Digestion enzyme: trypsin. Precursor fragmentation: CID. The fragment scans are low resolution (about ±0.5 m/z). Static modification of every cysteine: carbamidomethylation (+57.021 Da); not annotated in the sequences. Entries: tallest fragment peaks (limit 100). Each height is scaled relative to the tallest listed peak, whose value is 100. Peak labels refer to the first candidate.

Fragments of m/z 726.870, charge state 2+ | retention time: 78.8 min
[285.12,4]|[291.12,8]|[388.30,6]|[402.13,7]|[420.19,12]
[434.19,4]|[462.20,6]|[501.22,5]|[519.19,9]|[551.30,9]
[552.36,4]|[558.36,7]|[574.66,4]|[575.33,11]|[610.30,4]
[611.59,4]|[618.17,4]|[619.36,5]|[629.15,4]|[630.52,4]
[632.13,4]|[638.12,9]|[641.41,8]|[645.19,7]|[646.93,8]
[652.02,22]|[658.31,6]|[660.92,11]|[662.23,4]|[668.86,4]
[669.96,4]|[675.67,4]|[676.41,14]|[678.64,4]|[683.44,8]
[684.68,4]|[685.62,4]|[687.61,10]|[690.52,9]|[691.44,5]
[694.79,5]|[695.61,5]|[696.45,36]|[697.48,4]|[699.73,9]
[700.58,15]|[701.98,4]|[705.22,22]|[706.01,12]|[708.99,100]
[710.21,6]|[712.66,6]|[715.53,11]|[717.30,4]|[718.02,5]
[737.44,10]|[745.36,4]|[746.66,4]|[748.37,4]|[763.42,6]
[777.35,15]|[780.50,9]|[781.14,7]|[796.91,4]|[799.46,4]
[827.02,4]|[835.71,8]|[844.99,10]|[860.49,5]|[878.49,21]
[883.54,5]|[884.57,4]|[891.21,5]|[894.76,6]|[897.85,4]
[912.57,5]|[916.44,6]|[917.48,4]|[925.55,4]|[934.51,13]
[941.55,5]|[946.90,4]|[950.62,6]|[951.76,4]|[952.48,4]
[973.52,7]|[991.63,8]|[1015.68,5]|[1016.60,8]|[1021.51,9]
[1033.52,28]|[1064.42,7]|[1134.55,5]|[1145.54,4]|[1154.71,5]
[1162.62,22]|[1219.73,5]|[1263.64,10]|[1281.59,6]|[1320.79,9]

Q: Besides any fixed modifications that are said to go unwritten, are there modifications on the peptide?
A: Yes. Modification entry: carbamylation on K8.

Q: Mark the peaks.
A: [(291.12, "y3"), (420.19, "y4"), (519.19, "y5"), (690.52, "y6"), (777.35, "y7"), (878.49, "y8"), (991.63, "y9"), (462.20, "b4"), (575.33, "b5"), (676.41, "b6"), (763.42, "b7"), (934.51, "b8"), (1033.52, "b9"), (1162.62, "b10"), (1219.73, "b11"), (1320.79, "b12"), (660.92, "b12++"), (402.13, "y4-H2O"), (501.22, "y5-H2O"), (860.49, "y8-H2O"), (973.52, "y9-H2O"), (558.36, "b5-NH3"), (658.31, "b6-H2O"), (745.36, "b7-H2O"), (916.44, "b8-H2O"), (1016.60, "b9-NH3"), (1145.54, "b10-NH3"), (434.19, "a4")]

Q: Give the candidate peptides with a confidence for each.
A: QVAYLTSK(carb)VEGTN - 0.90

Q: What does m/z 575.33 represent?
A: m/z: 575.33 | Ion: b5 | Description: the first 5 residues (QVAYL), charge 1+

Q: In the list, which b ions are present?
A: b4, b5, b6, b7, b8, b9, b10, b11 and b12.